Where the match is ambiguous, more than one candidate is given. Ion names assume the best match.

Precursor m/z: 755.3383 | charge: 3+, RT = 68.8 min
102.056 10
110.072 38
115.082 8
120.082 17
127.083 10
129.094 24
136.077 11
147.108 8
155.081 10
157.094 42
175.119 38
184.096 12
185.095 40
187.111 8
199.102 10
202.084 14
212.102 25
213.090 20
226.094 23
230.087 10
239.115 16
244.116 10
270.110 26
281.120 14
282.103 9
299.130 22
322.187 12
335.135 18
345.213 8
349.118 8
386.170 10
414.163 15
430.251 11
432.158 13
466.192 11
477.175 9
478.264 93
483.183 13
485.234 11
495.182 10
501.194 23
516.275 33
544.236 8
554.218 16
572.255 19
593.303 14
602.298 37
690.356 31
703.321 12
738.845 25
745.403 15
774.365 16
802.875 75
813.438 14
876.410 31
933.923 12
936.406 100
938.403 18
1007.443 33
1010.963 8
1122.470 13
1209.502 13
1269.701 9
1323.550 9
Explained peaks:
175.119 y1 +R
430.251 y7(2+)
516.275 y9(2+) +GD
602.298 y11(2+) +GD
703.321 y13(2+) +SD
738.845 y14(2+) +A
774.365 y15(2+) +A
802.875 y16(2+) +G
876.410 y17(2+) +F
933.923 y18(2+) +D
1010.963 y20(2+) +GP
495.182 b5-18
102.056 a1
270.110 GPD internal
120.082 imm. F
Call: ENGPDFGAASDGDGDRNMILGR
Assignment confidence: 0.99
Modified residues: none | Mass error: +0.3 ppm | Share of listed intensity explained: 28% | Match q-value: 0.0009 | Observed mass: 2262.993 Da
Probably mixed in: SPNSDAPC[Methylthio]PDGVFR (2+), giving y2 322.187, b4 386.170, b5 501.194, y5 593.303, y6 690.356, y8 936.406, y9 1007.443, y10 1122.470, y11 1209.502, y12 1323.550

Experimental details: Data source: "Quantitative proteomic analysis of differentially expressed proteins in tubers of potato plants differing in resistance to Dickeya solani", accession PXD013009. The sample was taken from Solanum tuberosum. Sample details: material: tuber tissue. Proteins were proteolysed with trypsin. Source instrument: Q Exactive.